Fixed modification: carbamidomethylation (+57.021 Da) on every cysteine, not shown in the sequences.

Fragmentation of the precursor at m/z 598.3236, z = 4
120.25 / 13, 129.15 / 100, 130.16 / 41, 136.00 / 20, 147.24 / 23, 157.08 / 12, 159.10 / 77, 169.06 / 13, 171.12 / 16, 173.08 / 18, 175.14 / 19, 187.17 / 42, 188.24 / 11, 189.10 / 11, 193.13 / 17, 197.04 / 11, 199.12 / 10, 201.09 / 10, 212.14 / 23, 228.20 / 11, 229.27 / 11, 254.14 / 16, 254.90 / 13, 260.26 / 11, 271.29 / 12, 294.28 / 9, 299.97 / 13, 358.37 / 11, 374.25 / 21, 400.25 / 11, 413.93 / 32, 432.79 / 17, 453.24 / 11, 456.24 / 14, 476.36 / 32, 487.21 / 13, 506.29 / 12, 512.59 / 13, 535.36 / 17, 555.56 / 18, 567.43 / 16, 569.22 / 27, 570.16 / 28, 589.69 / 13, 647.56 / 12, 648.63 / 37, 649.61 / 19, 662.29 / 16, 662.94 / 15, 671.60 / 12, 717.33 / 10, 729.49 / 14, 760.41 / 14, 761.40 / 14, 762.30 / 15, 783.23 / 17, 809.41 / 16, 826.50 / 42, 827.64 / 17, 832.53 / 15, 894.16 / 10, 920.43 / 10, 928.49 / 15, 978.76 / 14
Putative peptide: IKPPVAGGSNRDWWPNQLNLK
ID confidence: 99%
Modifications: none | Formula: C109H168N32O29 | Precursor error: -0.1 ppm | Matched intensity: 31% | Bonds covered: 7 of 20 | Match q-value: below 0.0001 | From protein: Catalase-peroxidase 1 (katG1, A0R609) | Protein positions: 32-52 | Protein's organism: Mycolicibacterium smegmatis | Observed mass: 2389.265 Da | Order taken from the database: I1-V5, A6-W14, N16-Q17
Annotated peaks: 147.24 = y(1); 260.26 = y(2); 374.25 = y(3); 487.21 = y(4); 729.49 = y(6); 826.50 = y(7); 413.93 = y(7)^2+; 928.49 = y(16)^2+; 535.36 = b(5); 129.15 = y(1)-H2O; 159.10 = imm(W); 827.64 = y(7) iso1

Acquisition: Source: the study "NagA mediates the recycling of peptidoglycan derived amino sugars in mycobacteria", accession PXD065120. This sample is of Mycolicibacterium smegmatis origin. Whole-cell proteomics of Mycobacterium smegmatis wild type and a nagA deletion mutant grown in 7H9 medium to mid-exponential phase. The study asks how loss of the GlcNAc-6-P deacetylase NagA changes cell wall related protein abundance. Recorded for this sample: material: whole cells; medium: Middlebrook 7H9; time: mid-exponential phase (OD600 0.8); genotype: wild type. Digestion of the proteins employed trypsin. Tandem mass spectra were obtained on Orbitrap Fusion. Low-resolution MS/MS; allow 0.5 m/z on fragment masses.